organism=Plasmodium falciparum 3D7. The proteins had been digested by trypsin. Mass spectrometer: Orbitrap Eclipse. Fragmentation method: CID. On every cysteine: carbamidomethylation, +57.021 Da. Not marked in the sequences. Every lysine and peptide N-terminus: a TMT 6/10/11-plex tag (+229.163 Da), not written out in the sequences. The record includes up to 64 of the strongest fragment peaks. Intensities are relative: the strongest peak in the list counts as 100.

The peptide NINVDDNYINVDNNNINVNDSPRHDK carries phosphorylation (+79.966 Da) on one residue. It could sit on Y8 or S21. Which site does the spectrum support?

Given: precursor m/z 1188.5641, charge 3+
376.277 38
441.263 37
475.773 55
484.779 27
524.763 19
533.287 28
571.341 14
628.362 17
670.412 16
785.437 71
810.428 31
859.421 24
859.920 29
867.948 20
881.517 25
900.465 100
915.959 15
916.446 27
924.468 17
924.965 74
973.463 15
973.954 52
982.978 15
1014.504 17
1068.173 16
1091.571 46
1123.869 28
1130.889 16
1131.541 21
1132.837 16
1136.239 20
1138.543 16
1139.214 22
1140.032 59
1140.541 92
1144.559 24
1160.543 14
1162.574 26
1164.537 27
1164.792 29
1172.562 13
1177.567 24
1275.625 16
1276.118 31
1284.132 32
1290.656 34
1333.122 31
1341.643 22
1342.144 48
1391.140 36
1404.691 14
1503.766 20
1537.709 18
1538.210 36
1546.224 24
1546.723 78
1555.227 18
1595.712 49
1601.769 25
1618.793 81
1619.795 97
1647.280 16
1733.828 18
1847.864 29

The signal assigned to y13^2+ at 916.446, b9 at 1290.656 and b12 at 1618.793 is compatible with S21 and not with Y8. The site is S21, and the peptide is written NINVDDNYINVDNNNINVNDS[Phospho]PRHDK.

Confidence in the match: very strong, 99%
Fragment annotation:
y1	376.277
y5^2+	441.263
y6-H3PO4^2+	475.773
y6^2+	524.763
y7-H3PO4^2+	533.287
b3	571.341
y3	628.362
b4	670.412
b5	785.437
y12-H3PO4^2+	810.428
y12^2+	859.421
y12^2+ isotope	859.920
y5	881.517
b6	900.465
y13^2+	916.446
y14-H3PO4^2+	924.468
y14^2+	973.463
b7	1014.504
b8-NH3	1160.543
b8	1177.567
b9	1290.656
b10	1404.691
b11	1503.766
b12-NH3	1601.769
b12	1618.793
b12 isotope	1619.795